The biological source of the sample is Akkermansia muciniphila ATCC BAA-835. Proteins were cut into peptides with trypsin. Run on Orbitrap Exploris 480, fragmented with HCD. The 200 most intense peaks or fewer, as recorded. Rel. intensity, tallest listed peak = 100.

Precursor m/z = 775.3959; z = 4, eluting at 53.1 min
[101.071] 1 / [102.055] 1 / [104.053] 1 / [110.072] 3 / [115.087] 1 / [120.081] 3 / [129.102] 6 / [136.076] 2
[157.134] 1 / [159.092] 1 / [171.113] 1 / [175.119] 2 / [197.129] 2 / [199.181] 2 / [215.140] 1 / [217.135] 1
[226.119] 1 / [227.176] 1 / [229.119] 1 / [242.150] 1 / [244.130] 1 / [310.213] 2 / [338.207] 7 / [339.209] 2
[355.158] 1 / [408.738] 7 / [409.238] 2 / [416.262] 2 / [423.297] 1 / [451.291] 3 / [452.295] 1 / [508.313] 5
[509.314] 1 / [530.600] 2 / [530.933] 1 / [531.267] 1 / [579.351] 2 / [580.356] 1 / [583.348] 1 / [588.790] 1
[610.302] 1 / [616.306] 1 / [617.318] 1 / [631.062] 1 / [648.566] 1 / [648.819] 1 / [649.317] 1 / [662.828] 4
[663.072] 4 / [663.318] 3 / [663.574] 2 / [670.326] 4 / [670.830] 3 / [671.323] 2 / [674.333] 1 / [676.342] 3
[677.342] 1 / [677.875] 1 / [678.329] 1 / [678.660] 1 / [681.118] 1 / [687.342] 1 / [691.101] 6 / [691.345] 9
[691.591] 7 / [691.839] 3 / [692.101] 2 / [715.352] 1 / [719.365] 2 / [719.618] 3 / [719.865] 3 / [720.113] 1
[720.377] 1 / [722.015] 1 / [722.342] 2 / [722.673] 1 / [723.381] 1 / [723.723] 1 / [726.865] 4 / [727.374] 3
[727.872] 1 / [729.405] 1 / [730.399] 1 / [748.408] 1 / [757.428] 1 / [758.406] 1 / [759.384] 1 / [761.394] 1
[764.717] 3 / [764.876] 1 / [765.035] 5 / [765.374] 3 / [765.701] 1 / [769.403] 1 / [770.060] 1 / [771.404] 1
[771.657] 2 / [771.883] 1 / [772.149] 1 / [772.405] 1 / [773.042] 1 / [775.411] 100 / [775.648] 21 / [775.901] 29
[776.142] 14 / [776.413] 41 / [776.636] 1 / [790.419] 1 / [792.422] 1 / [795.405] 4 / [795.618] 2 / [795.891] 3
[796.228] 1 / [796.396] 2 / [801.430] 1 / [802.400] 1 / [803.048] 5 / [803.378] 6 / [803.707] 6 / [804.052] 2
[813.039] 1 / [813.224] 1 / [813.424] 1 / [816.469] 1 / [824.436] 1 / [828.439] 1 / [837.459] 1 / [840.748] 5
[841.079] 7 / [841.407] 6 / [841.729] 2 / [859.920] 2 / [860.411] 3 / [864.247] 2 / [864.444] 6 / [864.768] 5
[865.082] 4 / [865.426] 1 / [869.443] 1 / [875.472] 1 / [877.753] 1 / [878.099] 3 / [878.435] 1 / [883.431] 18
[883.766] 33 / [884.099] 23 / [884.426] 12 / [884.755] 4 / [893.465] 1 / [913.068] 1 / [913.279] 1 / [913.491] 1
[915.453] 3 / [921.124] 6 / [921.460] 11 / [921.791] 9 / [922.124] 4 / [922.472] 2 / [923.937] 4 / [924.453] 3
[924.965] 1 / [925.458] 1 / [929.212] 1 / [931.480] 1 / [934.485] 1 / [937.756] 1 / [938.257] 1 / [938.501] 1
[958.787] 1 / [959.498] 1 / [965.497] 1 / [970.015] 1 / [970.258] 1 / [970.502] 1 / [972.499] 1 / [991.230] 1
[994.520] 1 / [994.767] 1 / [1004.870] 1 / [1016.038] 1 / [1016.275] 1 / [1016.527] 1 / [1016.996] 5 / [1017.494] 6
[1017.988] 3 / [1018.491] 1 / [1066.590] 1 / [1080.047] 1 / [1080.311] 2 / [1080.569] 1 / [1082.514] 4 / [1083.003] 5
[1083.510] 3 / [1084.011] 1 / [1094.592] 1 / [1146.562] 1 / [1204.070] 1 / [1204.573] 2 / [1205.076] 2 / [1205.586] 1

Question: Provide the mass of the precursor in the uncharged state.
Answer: First m/z − 1.00728, then × 4: 3097.554 Da.

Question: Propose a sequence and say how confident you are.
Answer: [Gln->pyro-Glu]-QIILGAIDKMWQEHLYNMDSLREGVR
Estimated confidence: confident

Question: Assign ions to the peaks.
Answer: 101.071 is immonium Q, 102.055 is immonium E, 104.053 is immonium M, 110.072 is immonium H, 136.076 is immonium Y, 159.092 is immonium W, 175.119 is y1, 197.129 is a2, 242.150 is internal LGA, 310.213 is a3, 338.207 is b3, 339.209 is b3 iso1, 408.738 is y7^2, 409.238 is y7^2 iso1, 423.297 is a4, 451.291 is b4, 452.295 is b4 iso1, 508.313 is b5, 509.314 is b5 iso1, 530.600 is y13^3, 530.933 is y13^3 iso1, 531.267 is y13^3 iso2, 579.351 is b6, 580.356 is b6 iso1, 588.790 is y10^2, 616.306 is y15^3, 670.326 is y11^2, 670.830 is y11^2 iso1, 678.329 is y16^3, 678.660 is y16^3 iso1, 719.365 is y24^4, 719.618 is y24^4 iso1, 719.865 is y24^4 iso2, 720.113 is y24^4 iso3, 722.015 is y17^3, 726.865 is y12^2, 795.405 is y13^2, 803.048 is y19^3, 803.378 is y19^3 iso1, 803.707 is y19^3 iso2, 816.469 is y7, 840.748 is y20^3, 841.079 is y20^3 iso1, 841.407 is y20^3 iso2, 859.920 is y14^2, 883.431 is y22^3, 883.766 is y22^3 iso1, 884.099 is y22^3 iso2, 884.426 is y22^3 iso3, 913.491 is y8-H2O, 921.124 is y23^3, 921.460 is y23^3 iso1, 921.791 is y23^3 iso2, 922.124 is y23^3 iso3, 923.937 is y15^2, 1016.996 is y16^2, 1017.494 is y16^2 iso1, 1017.988 is y16^2 iso2, 1018.491 is y16^2 iso3, 1066.590 is b10, 1082.514 is y17^2, 1146.562 is y18^2, 1204.070 is y19^2, 1204.573 is y19^2 iso1, 1205.076 is y19^2 iso2, 1205.586 is y19^2 iso3